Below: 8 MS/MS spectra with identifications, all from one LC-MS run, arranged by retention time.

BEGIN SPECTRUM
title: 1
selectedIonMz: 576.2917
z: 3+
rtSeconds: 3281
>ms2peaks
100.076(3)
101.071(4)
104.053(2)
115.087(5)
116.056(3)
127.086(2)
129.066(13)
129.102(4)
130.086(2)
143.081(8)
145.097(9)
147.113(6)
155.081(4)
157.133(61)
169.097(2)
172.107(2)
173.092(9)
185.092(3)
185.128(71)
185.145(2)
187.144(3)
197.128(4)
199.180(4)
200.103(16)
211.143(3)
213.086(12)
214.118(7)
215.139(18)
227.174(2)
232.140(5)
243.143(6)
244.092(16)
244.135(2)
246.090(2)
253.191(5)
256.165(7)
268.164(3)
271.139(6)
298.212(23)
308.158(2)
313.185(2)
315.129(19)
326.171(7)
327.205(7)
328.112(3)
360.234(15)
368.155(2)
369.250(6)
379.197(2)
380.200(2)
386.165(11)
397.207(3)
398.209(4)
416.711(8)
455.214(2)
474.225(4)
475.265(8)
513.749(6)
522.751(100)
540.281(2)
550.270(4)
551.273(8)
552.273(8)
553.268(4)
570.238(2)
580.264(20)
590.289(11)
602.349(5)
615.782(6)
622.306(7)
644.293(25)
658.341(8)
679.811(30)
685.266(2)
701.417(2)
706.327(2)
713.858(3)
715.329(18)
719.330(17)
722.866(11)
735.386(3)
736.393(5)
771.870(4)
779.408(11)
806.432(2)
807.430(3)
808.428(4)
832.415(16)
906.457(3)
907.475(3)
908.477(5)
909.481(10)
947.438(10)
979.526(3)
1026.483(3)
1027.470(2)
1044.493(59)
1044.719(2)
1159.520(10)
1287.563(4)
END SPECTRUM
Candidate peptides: {"ALIAAGADPDLEDDKGR": "very high, 99%"}
Calculated monoisotopic mass: 1725.8533 Da | Species: Marchantia polymorpha
Assigned peaks: y2 (232.140), y3 (360.234), y4 (475.265), y5 (590.289), y6 (719.330), y7 (832.415), y7^2 (416.711), y8 (947.438), y8^2 (474.225), y9 (1044.493), y9^2 (522.751), y10 (1159.520), y10^2 (580.264), y11^2 (615.782), y12^2 (644.293), y13^2 (679.811), y14^2 (715.329), y15^2 (771.870), b2 (185.128), b3 (298.212), b4 (369.250), y3-NH3^2 (172.107), y9-H2O (1026.483), y9-NH3 (1027.470), y9-H2O^2 (513.749), y14-H2O^2 (706.327), a2 (157.133), internal-AG-CO (101.071), internal-AA-CO (115.087), internal-AG (129.066), internal-AA (143.081), internal-DP-CO (185.092), internal-LI-CO (199.180), internal-AAG (200.103), internal-DP (213.086), internal-LI (227.174), internal-GAD (244.092), internal-IAA (256.165), internal-AAGA (271.139), internal-IAAG (313.185), internal-AGAD (315.129), internal-PDL (326.171), internal-DPD (328.112), internal-PDLE (455.214), internal-PDLED (570.238), internal-PDLEDD (685.266)

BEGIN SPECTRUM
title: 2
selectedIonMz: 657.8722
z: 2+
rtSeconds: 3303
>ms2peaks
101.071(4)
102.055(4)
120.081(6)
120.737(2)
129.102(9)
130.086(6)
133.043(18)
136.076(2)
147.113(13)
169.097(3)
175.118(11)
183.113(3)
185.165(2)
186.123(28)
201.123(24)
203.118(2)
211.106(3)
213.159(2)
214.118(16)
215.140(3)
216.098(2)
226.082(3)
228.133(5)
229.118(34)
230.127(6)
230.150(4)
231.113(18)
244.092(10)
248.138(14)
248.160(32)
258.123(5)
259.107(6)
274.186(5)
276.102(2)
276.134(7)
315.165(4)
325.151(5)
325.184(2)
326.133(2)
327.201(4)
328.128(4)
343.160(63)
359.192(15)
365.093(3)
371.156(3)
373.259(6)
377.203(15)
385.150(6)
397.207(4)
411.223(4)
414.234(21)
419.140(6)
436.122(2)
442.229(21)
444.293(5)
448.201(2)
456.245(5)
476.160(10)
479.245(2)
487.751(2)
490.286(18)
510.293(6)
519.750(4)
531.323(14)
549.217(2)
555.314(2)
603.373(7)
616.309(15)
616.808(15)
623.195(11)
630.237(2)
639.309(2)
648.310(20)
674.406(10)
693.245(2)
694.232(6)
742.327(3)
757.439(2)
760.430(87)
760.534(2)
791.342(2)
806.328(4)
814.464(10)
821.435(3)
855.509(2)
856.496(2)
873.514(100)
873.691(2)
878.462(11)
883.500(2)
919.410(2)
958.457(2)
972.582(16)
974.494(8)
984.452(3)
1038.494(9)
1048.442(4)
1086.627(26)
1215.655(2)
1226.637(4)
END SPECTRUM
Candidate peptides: {"VENVITQSAVVR": "very high, 99%"}
Calculated monoisotopic mass: 1313.7303 Da | Species: Marchantia polymorpha
Assigned peaks: y1 (175.118), y2 (274.186), y3 (373.259), y4 (444.293), y5 (531.323), y7 (760.430), y8 (873.514), y9 (972.582), y10 (1086.627), b2 (229.118), b3 (343.160), b4 (442.229), b5 (555.314), y8-H2O (855.509), y8-NH3 (856.496), b2-H2O (211.106), b3-H2O (325.151), b3-NH3 (326.133), a2 (201.123), a3 (315.165), a4 (414.234), internal-VI-CO (185.165), internal-NV-CO (186.123), internal-VI (213.159), internal-NV (214.118), internal-IT (215.140), internal-QS (216.098), internal-EN-H2O (226.082), internal-EN (244.092), internal-NVI (327.201), internal-ENVI (456.245), immonium Q (101.071), immonium E (102.055)
Probably co-isolated: QFC[+57.0215]GM[+15.9949]AIIETK (2+, m/z 657.31): y1 (147.113), y2 (248.160), b2 (276.134), y3 (377.203), y4 (490.286), y5 (603.373), y6 (674.406), y8 (878.462), y9 (1038.494)

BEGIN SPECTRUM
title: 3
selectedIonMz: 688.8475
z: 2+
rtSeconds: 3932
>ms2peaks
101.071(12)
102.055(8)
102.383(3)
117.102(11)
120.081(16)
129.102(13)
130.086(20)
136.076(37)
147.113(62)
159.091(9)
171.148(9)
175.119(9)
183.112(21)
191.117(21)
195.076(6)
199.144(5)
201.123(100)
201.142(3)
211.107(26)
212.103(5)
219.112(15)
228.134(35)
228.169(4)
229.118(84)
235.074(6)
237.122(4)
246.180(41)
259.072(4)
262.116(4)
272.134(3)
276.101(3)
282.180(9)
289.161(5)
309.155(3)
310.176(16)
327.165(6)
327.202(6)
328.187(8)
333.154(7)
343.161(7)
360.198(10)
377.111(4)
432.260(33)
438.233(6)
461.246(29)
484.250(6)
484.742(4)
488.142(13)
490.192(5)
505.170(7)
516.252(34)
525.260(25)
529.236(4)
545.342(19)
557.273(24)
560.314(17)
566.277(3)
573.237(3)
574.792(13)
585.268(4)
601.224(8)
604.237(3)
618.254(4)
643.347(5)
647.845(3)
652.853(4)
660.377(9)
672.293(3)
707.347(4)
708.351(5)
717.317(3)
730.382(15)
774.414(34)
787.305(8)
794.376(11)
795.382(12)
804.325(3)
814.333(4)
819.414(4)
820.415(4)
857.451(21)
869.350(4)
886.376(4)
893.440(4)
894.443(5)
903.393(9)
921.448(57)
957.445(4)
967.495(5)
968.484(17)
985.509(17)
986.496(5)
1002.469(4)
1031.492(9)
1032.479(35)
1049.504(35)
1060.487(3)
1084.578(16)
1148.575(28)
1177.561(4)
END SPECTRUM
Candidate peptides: {"EVVQM[+15.9949]NDLWVK": "very high, 99%"}
Calculated monoisotopic mass: 1375.6806 Da
Assigned peaks: y1 (147.113), y2 (246.180), y3 (432.260), y4 (545.342), y5 (660.377), y6 (774.414), y7 (921.448), y8 (1049.504), y8^2 (525.260), y9 (1148.575), y9^2 (574.792), b2 (229.118), b3 (328.187), b6 (717.317), y1-H2O (129.102), y1-NH3 (130.086), y2-H2O (228.169), y5-NH3 (643.347), y7-CH4SO (857.451), y8-CH4SO (985.509), y8-H2O (1031.492), y8-NH3 (1032.479), y8-H2O^2 (516.252), y9-CH4SO (1084.578), y9-NH3^2 (566.277), b2-H2O (211.107), b3-H2O (310.176), b4-H2O (438.233), b5-H2O (585.268), b7-H2O (814.333), a1 (102.055), a2 (201.123), internal-VV-CO (171.148), internal-VV (199.144), internal-VQ (228.134), internal-QM[+15.9949] (276.101), internal-VVQ (327.202), internal-NDL (343.161), internal-M[+15.9949]ND (377.111), internal-M[+15.9949]NDL (490.192), internal-QM[+15.9949]ND (505.170), internal-NDLW (529.236), immonium Q (101.071), immonium W (159.091)
Probably co-isolated: AFNPTQSEETYSM[+15.9949]VTANR (3+, m/z 687.98): y1 (175.119), b2 (219.112), y2 (289.161), b3 (333.154), y3 (360.198), y4 (461.246), y5 (560.314), y6 (707.347), y7 (794.376), y8 (957.445)

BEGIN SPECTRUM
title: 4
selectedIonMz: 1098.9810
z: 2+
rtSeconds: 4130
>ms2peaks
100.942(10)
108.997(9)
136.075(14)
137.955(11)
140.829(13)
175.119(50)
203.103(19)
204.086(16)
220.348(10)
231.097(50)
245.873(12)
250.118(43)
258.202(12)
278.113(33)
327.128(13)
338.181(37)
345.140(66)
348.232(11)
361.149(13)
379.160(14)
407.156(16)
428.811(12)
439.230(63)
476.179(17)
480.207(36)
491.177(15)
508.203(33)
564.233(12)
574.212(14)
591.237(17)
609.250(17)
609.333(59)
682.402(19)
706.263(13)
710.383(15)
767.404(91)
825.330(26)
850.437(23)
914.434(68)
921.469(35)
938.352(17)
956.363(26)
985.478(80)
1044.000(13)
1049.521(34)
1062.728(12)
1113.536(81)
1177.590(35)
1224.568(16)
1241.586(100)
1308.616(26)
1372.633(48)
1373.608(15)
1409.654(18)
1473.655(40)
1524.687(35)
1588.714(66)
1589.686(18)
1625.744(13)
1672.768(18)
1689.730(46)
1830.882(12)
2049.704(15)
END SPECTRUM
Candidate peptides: {"TENYTDTMQQAM[+15.9949]GTGLTYR": "very high, 99%"}
Calculated monoisotopic mass: 2195.9463 Da
Assigned peaks: y1 (175.119), y2 (338.181), y3 (439.230), y5 (609.333), y6 (710.383), y7 (767.404), y8 (914.434), y9 (985.478), y10 (1113.536), y11 (1241.586), y12 (1372.633), y14 (1588.714), b2 (231.097), b3 (345.140), b4 (508.203), b5 (609.250), b7 (825.330), b8 (956.363), y8-CH4SO (850.437), y11-CH4SO (1177.590), y11-NH3 (1224.568), b3-H2O (327.128), b4-NH3 (491.177), b5-H2O (591.237), b6-H2O (706.263), b8-H2O (938.352), a2 (203.103), a4 (480.207), internal-NY-CO (250.118), internal-NY (278.113), internal-NYT-H2O (361.149), internal-NYT (379.160), internal-ENY (407.156), internal-DTMQ (476.179), immonium Y (136.075)

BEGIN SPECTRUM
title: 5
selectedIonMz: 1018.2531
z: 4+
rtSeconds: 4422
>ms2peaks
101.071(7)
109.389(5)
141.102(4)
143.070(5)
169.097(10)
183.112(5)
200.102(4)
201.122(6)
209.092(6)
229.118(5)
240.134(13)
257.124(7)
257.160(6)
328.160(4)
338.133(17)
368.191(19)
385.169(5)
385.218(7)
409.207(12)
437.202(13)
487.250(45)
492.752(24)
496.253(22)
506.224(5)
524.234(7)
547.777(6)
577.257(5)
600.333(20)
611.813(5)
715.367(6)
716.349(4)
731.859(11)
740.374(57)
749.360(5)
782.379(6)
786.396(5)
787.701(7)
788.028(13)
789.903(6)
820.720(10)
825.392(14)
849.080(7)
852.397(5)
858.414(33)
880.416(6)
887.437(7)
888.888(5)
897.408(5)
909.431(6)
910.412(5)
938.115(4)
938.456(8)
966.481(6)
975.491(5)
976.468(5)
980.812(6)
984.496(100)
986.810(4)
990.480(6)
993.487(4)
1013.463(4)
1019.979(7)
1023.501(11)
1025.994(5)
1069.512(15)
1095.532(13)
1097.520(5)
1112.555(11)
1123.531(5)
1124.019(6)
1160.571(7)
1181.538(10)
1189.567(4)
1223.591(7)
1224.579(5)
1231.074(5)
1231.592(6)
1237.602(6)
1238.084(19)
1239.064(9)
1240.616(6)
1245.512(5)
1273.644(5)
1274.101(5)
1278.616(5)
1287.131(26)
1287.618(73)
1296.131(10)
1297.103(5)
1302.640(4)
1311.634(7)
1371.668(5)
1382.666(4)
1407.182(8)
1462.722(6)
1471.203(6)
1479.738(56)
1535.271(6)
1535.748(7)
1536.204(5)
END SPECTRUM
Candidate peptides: {"QPEVSASLDTSPEKHDEKDAVDIVPAAQQPTADLPQDK": "high, 90%"}
Calculated monoisotopic mass: 4068.9764 Da | Species: Marchantia polymorpha
Assigned peaks: y4 (487.250), y5 (600.333), y7 (786.396), y8 (887.437), y9 (984.496), y9^2 (492.752), y10 (1112.555), y11 (1240.616), y14 (1479.738), y14^2 (740.374), y15^2 (789.903), b24^2 (1296.131), b28^3 (986.810), b31^3 (1095.532), y9-H2O (966.481), y10-H2O^2 (547.777), y11-NH3 (1223.591), y14-NH3 (1462.722), y14-NH3^2 (731.859), b2-NH3 (209.092), b3-NH3 (338.133), b4-NH3 (437.202), b5-NH3 (524.234), b9-H2O (909.431), b9-NH3 (910.412), b16-H2O^2 (852.397), b21-H2O^2 (1123.531), b21-NH3^2 (1124.019), b22-NH3^2 (1181.538), b23-NH3^2 (1238.084), b24-NH3^2 (1287.618), b27-NH3^2 (1407.182), b28-NH3^2 (1471.203), a1 (101.071), internal-PA-CO (141.102), internal-PA (169.097), internal-SL-H2O (183.112), internal-AQ (200.102), internal-SL (201.122), internal-EV (229.118), internal-PAA (240.134), internal-QQ (257.124), internal-AQQ (328.160), internal-PAAQ (368.191), internal-PTAD (385.169), internal-PAAQQ (496.253)

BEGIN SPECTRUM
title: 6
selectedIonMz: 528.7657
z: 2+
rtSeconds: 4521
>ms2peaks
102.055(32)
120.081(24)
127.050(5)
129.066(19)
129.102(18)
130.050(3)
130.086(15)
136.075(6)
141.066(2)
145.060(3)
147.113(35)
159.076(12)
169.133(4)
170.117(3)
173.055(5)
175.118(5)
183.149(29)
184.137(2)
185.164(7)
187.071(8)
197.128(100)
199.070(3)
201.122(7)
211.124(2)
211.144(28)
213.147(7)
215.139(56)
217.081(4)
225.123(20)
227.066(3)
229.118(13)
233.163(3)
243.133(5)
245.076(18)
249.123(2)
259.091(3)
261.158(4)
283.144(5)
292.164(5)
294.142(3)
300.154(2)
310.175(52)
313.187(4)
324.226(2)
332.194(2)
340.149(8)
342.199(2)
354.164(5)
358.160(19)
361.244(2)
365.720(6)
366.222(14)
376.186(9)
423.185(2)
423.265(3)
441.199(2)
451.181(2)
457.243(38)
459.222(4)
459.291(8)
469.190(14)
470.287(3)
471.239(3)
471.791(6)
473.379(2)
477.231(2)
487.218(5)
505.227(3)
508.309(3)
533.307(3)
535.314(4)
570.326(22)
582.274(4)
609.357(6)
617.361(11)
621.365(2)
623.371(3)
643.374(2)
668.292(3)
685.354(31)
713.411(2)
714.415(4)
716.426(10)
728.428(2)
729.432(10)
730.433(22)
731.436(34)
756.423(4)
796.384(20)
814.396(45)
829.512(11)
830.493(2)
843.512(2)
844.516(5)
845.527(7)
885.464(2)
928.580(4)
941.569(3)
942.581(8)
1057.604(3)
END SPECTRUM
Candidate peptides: {"EIEDLFYK": "very high, 99%"}
Calculated monoisotopic mass: 1055.5175 Da | Species: Marchantia polymorpha
Assigned peaks: y1 (147.113), y2 (310.175), y3 (457.243), y4 (570.326), y5 (685.354), y6 (814.396), b2 (243.133), y1-H2O (129.102), y1-NH3 (130.086), y2-H2O (292.164), y6-H2O (796.384), b2-H2O (225.123), b3-H2O (354.164), b4-H2O (469.190), b5-H2O (582.274), a1 (102.055), a2 (215.139), internal-DL-CO (201.122), internal-ED-CO (217.081), internal-ED-H2O (227.066), internal-DL (229.118), internal-LF-CO (233.163), internal-ED (245.076), internal-LF (261.158), internal-IED-H2O (340.149), internal-IED (358.160), internal-DLF (376.186), internal-EDLF (505.227), immonium F (120.081), immonium Y (136.075)
Probably co-isolated: GDEFTFTIK (2+, m/z 529.26): b2 (173.055), y3 (361.244), y4 (508.309), y5 (609.357), y6 (756.423), y7 (885.464)

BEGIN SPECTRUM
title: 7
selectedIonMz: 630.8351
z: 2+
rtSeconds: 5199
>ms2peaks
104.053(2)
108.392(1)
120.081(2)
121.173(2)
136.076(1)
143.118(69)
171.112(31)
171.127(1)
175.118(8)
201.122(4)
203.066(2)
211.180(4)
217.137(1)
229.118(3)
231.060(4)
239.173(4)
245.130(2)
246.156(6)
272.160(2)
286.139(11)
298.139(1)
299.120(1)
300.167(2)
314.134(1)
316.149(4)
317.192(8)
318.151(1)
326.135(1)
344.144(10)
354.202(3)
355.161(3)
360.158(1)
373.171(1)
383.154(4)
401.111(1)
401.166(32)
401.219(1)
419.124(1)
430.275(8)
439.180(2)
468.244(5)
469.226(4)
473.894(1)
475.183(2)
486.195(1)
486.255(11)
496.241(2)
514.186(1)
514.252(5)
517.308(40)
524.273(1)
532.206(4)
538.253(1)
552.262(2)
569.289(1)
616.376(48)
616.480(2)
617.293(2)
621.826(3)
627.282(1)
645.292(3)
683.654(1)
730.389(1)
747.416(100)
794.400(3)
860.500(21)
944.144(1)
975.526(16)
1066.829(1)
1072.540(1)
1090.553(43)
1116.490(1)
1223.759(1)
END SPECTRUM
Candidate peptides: {"GIDDIMVSLAAR": "very high, 99%"}
Calculated monoisotopic mass: 1259.6544 Da | Species: Marchantia polymorpha
Assigned peaks: y1 (175.118), y2 (246.156), y3 (317.192), y4 (430.275), y5 (517.308), y6 (616.376), y7 (747.416), y8 (860.500), y9 (975.526), y10 (1090.553), b2 (171.112), b3 (286.139), b4 (401.166), b5 (514.252), b6 (645.292), y3-NH3 (300.167), y7-NH3 (730.389), y10-H2O (1072.540), b4-H2O (383.154), b5-H2O (496.241), b6-H2O (627.282), a2 (143.118), a4 (373.171), a5 (486.255), a6 (617.293), precursor-H2O^2 (621.826), internal-SL (201.122), internal-DD-CO (203.066), internal-IM-CO (217.137), internal-ID (229.118), internal-DD (231.060), internal-IM (245.130), internal-SLA (272.160), internal-IDD (344.144), internal-DIM (360.158), internal-DDIM (475.183), immonium M (104.053)

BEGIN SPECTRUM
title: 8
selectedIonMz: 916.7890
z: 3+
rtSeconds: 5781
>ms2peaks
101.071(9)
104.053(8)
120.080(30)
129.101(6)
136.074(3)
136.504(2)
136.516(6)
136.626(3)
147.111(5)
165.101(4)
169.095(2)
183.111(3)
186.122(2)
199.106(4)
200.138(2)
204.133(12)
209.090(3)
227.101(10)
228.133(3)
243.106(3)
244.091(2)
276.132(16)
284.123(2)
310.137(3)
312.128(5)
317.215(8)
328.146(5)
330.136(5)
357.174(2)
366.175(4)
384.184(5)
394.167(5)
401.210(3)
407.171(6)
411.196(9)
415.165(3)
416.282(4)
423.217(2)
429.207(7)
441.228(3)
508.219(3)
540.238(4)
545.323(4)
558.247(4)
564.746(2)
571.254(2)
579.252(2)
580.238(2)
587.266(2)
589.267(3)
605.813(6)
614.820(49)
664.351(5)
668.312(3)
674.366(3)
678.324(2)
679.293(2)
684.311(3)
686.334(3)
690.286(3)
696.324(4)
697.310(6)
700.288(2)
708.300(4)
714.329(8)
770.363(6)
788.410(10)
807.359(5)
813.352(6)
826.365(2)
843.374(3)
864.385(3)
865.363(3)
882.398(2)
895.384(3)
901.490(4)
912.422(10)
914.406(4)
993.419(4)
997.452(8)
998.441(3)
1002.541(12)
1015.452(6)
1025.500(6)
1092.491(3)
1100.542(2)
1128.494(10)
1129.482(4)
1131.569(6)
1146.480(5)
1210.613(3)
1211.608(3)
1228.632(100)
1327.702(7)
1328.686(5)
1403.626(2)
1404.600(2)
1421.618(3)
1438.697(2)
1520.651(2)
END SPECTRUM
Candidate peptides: {"GANSVEGVEATMFQVPETLNEEVLGK": "very high, 99%"}
Calculated monoisotopic mass: 2747.3324 Da | Species: Marchantia polymorpha
Assigned peaks: y1 (147.111), y2 (204.133), y3 (317.215), y4 (416.282), y5 (545.323), y6 (674.366), y7 (788.410), y8 (901.490), y9 (1002.541), y10 (1131.569), y11 (1228.632), y11^2 (614.820), y12 (1327.702), y12^2 (664.351), b3 (243.106), b4 (330.136), b5 (429.207), b6 (558.247), b8 (714.329), b9 (843.374), b10 (914.406), b11 (1015.452), b12 (1146.480), b14 (1421.618), y1-H2O (129.101), y2-H2O (186.122), y11-H2O (1210.613), y11-NH3 (1211.608), y11-H2O^2 (605.813), b4-H2O (312.128), b5-H2O (411.196), b6-H2O (540.238), b8-H2O (696.324), b8-NH3 (697.310), b11-H2O (997.452), b11-NH3 (998.441), b12-H2O (1128.494), b12-NH3 (1129.482), b14-H2O (1403.626), b14-NH3 (1404.600), a2 (101.071), a5 (401.210), internal-PE-CO (199.106), internal-QV-CO (200.138), internal-PE-H2O (209.090), internal-PE (227.101), internal-QV (228.133), internal-NE (244.091), internal-FQ (276.132), internal-PET-H2O (310.137), internal-PET (328.146), internal-LNE (357.174), internal-MFQ (407.171), internal-PETL (441.228), internal-TMFQ (508.219), internal-PETLNE (684.311), immonium M (104.053), immonium F (120.080)

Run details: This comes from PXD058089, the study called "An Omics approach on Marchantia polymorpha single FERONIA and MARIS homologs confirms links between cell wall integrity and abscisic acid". The analysed material came from Marchantia polymorpha. The sample: run type: fraction series; material: thallus with rhizoids; pooled conditions: Tak-1, Tak-2, Mpfer-1, Mpmri-1; extract: strong cation exchange fractionation; fraction: SCX fraction 5. Proteolysis was carried out with trypsin. Data were collected with HCD fragmentation on Q Exactive Plus.